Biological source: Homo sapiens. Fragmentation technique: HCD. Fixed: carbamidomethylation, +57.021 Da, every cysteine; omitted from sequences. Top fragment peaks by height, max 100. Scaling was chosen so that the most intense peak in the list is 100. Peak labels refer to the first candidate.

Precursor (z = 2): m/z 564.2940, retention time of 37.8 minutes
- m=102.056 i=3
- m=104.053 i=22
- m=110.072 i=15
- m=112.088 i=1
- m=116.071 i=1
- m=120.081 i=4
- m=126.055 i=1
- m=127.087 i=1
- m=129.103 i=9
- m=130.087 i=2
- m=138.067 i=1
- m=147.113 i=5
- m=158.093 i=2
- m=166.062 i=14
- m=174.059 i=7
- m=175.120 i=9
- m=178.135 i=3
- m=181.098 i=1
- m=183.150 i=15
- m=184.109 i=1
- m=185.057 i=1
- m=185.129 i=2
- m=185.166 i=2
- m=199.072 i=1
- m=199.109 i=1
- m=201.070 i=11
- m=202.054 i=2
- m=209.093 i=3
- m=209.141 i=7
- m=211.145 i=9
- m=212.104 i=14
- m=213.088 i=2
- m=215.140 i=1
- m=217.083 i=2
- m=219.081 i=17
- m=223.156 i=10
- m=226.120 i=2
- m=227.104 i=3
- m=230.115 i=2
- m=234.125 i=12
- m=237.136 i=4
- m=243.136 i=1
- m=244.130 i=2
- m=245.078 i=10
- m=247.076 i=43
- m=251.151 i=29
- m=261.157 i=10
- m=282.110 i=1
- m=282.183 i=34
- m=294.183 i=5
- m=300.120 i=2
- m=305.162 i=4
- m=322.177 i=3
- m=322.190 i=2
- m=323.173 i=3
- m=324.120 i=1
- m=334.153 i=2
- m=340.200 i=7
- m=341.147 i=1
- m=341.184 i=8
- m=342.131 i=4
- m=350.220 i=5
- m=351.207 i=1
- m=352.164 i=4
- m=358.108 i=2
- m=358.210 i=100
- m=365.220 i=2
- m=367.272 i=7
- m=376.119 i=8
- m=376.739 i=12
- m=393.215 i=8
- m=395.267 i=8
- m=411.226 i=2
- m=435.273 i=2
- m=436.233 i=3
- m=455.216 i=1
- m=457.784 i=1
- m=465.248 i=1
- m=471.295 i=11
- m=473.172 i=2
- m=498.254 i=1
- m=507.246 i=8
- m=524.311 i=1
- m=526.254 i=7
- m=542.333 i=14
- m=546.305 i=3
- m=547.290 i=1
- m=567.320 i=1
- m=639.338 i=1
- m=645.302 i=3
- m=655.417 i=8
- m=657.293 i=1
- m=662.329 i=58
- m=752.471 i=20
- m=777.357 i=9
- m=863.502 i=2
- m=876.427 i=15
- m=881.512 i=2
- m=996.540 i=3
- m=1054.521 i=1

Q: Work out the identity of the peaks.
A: 147.113 y1 +K | 261.157 y2 +N | 358.210 y3 +P | 471.295 y4 +I | 542.333 y5 +A | 655.417 y6 +I | 752.471 y7 +P | 376.739 y7²⁺ | 881.512 y8 +E | 996.540 y9 +D | 247.076 b2 +MD | 376.119 b3 +E | 473.172 b4 +P | 657.293 b6 +IA | 129.103 y1-H2O | 130.087 y1-NH3 | 244.130 y2-NH3 | 340.200 y3-H2O | 341.184 y3-NH3 | 863.502 y8-H2O | 358.108 b3-H2O | 219.081 a2 | 282.183 internal PIA | 324.120 internal DEP-H2O | 342.131 internal DEP | 395.267 internal PIAI | 411.226 internal EPIA | 455.216 internal DEPI | 102.056 immonium E | 104.053 immonium M

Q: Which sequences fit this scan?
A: MDEPIAIPNK, 99%

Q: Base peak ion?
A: m/z 358.210 is due to y3, that is, the last 3 residues (PNK), charge 1+.